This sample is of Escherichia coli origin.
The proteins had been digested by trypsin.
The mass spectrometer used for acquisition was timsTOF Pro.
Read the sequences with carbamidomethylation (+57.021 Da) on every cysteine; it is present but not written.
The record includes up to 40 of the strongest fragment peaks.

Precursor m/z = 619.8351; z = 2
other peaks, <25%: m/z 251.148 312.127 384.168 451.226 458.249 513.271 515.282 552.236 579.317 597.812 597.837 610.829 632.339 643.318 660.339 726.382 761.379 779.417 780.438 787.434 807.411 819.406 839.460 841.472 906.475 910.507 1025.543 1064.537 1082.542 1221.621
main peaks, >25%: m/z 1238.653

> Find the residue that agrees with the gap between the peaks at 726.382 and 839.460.
Observed 113.078, residue mass 113.084, matched to leucine or isoleucine (L/I).

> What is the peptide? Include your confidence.
1) RGDAIFFVTGR | 0.99

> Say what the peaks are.
* 312.127 = b3-NH3+
* 513.271 = b5+
* 579.317 = y5+
* 610.829 = prec-H2O++
* 632.339 = a6+
* 643.318 = b6-NH3+
* 660.339 = b6+
* 726.382 = y6+
* 807.411 = b7+
* 839.460 = y7+
* 906.475 = b8+
* 910.507 = y8+
* 1025.543 = y9+
* 1064.537 = b10+
* 1082.542 = y10+
* 1238.653 = prec+

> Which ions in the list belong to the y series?
y5, y6, y7, y8, y9 and y10.

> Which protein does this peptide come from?
Class B acid phosphatase (aphA, P0AE22), residues 129 to 139.

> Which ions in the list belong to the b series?
b5, b6, b7, b8 and b10.

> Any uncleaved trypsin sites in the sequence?
Yes; the enzyme missed 1, after R1.